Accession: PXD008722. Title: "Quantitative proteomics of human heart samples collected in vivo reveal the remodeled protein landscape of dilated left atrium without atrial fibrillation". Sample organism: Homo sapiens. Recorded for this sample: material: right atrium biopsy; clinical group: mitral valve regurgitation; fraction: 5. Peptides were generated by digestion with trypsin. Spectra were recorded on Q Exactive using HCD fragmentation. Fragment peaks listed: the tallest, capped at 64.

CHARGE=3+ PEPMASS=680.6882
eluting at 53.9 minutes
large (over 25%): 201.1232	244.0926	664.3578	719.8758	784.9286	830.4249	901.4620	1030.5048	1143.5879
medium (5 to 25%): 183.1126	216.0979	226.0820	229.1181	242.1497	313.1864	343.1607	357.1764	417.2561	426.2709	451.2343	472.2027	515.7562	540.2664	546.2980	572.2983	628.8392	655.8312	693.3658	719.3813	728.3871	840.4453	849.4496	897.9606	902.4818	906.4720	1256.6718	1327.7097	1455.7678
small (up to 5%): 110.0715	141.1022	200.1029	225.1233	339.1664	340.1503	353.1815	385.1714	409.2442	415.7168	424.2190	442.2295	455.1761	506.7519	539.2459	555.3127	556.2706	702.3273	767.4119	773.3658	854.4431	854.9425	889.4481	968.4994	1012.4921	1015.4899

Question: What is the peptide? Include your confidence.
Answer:
1) DLNELQALIEAHFENRK (prob. 99%)

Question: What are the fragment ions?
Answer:
- 417.2561: y3
- 546.2980: y4
- 693.3658: y5
- 830.4249: y6
- 415.7168: y6^2+
- 901.4620: y7
- 451.2343: y7^2+
- 1030.5048: y8
- 515.7562: y8^2+
- 1143.5879: y9
- 572.2983: y9^2+
- 1256.6718: y10
- 628.8392: y10^2+
- 1327.7097: y11
- 664.3578: y11^2+
- 1455.7678: y12
- 728.3871: y12^2+
- 784.9286: y13^2+
- 849.4496: y14^2+
- 906.4720: y15^2+
- 229.1181: b2
- 343.1607: b3
- 472.2027: b4
- 442.2295: y7-18^2+
- 1012.4921: y8-18
- 506.7519: y8-18^2+
- 719.3813: y12-18^2+
- 719.8758: y12-17^2+
- 840.4453: y14-18^2+
- 897.9606: y15-17^2+
- 455.1761: b4-17
- 201.1232: a2
- 200.1029: int QA
- 216.0979: int NE-28
- 226.0820: int NE-18
- 242.1497: int LQ
- 244.0926: int NE
- 313.1864: int LQA
- 339.1664: int LNE-18
- 357.1764: int LNE
- 426.2709: int LQAL
- 110.0715: H immonium

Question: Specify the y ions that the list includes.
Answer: y3, y4, y5, y6, y7, y8, y9, y10, y11, y12, y13, y14 and y15.

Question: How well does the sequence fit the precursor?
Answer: Expected m/z 680.6885; deviation -0.4 ppm.

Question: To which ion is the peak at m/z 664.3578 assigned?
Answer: m/z 664.3578: y11^2+, the last 11 residues (ALIEAHFENRK), charge 2+.

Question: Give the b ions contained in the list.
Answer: b2, b3 and b4.